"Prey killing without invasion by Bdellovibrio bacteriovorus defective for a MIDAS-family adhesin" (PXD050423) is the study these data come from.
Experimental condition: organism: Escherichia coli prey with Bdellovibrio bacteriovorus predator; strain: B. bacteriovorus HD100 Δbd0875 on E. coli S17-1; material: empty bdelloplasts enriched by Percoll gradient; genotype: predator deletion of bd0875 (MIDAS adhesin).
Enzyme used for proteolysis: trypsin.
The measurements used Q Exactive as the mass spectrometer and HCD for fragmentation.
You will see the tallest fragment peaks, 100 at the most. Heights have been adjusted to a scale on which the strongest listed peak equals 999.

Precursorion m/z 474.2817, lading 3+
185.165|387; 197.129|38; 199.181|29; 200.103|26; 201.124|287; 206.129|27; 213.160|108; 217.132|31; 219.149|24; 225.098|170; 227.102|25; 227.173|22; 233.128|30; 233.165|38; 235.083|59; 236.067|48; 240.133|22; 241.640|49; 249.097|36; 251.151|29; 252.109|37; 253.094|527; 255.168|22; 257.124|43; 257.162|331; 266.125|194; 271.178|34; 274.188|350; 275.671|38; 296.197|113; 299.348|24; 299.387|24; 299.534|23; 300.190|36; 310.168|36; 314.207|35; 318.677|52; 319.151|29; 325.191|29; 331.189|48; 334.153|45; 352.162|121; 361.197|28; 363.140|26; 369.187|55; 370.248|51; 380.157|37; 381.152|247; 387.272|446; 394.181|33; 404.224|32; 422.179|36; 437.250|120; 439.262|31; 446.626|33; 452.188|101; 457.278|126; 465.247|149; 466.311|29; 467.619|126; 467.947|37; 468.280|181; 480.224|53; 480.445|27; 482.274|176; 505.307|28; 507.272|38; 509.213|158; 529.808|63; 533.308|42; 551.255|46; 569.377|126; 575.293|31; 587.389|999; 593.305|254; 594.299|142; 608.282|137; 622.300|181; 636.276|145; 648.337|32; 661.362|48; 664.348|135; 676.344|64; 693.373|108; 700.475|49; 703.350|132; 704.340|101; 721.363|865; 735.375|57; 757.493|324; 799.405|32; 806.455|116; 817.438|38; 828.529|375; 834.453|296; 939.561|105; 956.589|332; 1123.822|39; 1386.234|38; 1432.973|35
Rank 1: LVDHQAGLLSLVR (99%)
Mods: none
Molecular formula: C63H109N19O18
Monoisotopic mass: 1419.8198 Da
Precursor error: +2.4 ppm
Share of listed intensity explained: 74%
Measured neutral mass: 1419.823 Da
Order not shown by the fragments: L1-V2, D3-H4, L9-S10, V12-R13
Assignments:
| m/z | ion |
|---|---|
| 587.39 | y5 |
| 721.36 | b7 |
| 253.09 | int(DH) |
| 387.27 | y3 |
| 185.17 | a2 |
| 828.53 | y8 |
| 274.19 | y2 |
| 956.59 | y9 |
| 257.16 | y2-17 |
| 757.49 | y7 |
| 834.45 | b8 |
| 201.12 | int(LS) |
| 593.31 | b5 |
| 381.15 | int(DHQ) |
| 266.13 | int(HQ) |
| 468.28 | precursor-18(3+) |
| 225.10 | int(DH-28) |
| 465.25 | b4 |
| 664.35 | b6 |
| 703.35 | b7-18 |
| 569.38 | y5-18 |
| 457.28 | y4-17 |
| 352.16 | int(VDH) |
| 437.25 | a4 |
| 806.46 | a8 |
| 296.20 | int(LLS-18) |
| 693.37 | a7 |
| 213.16 | b2 |
| 939.56 | y9-17 |
| 452.19 | int(DHQA) |
| 704.34 | b7-17 |
| 480.22 | int(VDHQ) |
| 370.25 | y3-17 |
| 700.48 | y6 |
| 257.12 | int(QAG) |
| 300.19 | a3 |
| 314.21 | int(LLS) |
| 394.18 | int(HQAG) |
| 575.29 | b5-18 |
| 233.13 | b4(2+) |
| 200.10 | int(QA) |